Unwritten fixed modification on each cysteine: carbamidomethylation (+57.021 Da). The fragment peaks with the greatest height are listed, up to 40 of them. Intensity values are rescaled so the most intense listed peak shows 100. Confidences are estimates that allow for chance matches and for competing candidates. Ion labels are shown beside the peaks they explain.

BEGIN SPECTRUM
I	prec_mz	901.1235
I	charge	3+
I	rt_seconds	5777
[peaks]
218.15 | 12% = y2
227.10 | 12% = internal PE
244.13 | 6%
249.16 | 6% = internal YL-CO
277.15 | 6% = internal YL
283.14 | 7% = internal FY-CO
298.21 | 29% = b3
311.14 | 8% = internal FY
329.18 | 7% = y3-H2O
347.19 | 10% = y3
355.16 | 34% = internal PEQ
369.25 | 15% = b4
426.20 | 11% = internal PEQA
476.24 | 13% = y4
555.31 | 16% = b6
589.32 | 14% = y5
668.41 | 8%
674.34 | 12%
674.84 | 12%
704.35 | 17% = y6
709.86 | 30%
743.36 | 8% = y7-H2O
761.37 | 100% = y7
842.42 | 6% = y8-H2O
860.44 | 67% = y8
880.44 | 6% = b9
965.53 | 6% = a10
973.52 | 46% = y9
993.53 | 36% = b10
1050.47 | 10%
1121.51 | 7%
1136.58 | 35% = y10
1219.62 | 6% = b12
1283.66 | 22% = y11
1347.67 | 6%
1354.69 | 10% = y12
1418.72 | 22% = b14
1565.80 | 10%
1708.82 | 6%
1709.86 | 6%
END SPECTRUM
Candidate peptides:
1. AILAGELD[Dehydrated]DLPEQAFYLVGDIEEAK (0.45)
2. AILAGELDD[Dehydrated]LPEQAFYLVGDIEEAK (0.45)
From protein: ATP synthase subunit beta (atpD, P26527)
Location: 450-474
Organism: Synechocystis sp.

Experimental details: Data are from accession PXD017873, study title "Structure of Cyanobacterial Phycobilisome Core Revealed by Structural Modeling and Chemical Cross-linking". Taxon: Synechocystis sp. PCC 6803 substr. GT-S. The study aims to model the structure of the cyanobacterial phycobilisome core and its coupling to the photosystems. Isolated phycobilisome core preparations were cross-linked with an isotope-coded cross-linker, and the cross-links were identified by mass spectrometry. The cross-link restraints were combined with homology modeling. The proteins had been digested by trypsin. The spectra were recorded on Q Exactive HF.